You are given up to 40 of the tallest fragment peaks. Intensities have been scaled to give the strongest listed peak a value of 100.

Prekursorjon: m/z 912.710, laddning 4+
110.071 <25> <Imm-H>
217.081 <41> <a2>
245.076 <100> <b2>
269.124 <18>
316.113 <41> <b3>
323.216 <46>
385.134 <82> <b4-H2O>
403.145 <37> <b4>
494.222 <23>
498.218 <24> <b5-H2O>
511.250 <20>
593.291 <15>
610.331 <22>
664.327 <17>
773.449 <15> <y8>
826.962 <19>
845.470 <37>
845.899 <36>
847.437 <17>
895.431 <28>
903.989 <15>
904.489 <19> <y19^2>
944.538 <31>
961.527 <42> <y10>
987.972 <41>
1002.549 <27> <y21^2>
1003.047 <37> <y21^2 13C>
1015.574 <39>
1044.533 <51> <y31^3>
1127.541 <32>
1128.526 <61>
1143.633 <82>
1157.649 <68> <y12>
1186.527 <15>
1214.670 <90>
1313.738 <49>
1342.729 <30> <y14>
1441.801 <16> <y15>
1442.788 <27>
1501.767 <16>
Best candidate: DEASLPDC(cam)SSSRQPIPVASHAVGQPVSTGGQTLVAK at M+1 [90%]
Mods: carbamidomethylation on C8 | Monoisotopic mass: 3645.8057 Da | Intensity explained: 45% | Cleavages seen: 11 of 35 | Protein match: Myocardin-related transcription factor B (MRTFB, Q9ULH7) | Species: Homo sapiens | Residues the ladder does not order: D1-E2, P6-I15, P16-V17, A18-A21, G23-Q24, P25-V26, S27-T28, G29-K36

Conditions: Species: Homo sapiens. Sample details: strain: HEK293; material: cells; extract: total proteome; method: SILAC labelling; fraction: 05. The proteins underwent trypsin digestion. The spectra were recorded with HCD fragmentation.